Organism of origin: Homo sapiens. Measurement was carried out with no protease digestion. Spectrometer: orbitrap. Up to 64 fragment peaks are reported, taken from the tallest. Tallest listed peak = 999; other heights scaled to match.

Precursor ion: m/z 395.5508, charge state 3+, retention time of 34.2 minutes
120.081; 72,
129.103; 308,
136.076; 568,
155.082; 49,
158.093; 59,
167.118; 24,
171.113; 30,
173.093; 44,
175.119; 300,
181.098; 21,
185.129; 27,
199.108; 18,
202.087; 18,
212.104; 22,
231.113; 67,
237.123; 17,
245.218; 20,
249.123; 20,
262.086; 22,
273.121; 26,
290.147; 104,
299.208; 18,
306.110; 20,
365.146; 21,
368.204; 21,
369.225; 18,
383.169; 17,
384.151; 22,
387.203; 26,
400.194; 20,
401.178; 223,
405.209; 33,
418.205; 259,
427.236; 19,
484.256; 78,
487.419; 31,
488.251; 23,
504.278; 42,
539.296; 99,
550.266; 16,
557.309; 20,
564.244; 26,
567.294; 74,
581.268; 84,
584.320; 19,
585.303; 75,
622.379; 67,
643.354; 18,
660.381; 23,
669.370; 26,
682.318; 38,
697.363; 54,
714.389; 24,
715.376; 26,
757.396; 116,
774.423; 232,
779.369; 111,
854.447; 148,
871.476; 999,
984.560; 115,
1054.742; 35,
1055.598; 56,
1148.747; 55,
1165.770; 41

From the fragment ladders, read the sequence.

The precursor, m/z 395.5508 with charge state 3+, has neutral mass 1183.631 Da.

For the y series, read from the C-terminus and start from water plus a proton (19.018):
y1 175.119: +156.101 = R
y3 405.209: +230.090 = a gap, perhaps E + T, or M + V
y4 504.278: +99.069 = V
y5 660.381: +156.103 = R
y6 774.423: +114.042 = N
y7 871.476: +97.053 = P
y8 984.560: +113.084 = L/I
y9 1055.598: +71.038 = A
Step from the last y ion to MH+: 129.04 = E

Together the steps give EALPNRV<230.090>R, with each open stretch written as its mass. I and L are not distinguished.

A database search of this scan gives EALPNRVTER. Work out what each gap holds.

Gap 230.090 -> TE (230.090)
The peptide's calculated mass is 1183.631 Da.

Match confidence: 0.99
Fragment assignments: 175.119 is y1 | 405.209 is y3 | 504.278 is y4 | 660.381 is y5 | 774.423 is y6 | 871.476 is y7 | 984.560 is y8 | 1055.598 is y9 | 158.093 is y1-NH3 | 387.203 is y3-H2O | 643.354 is y5-NH3 | 757.396 is y6-NH3 | 854.447 is y7-NH3 | 427.236 is y7-H2O²⁺ | 173.093 is a2 | 185.129 is int(AL) | 212.104 is int(PN) | 368.204 is int(PNR) | 697.363 is int(PNRVTE)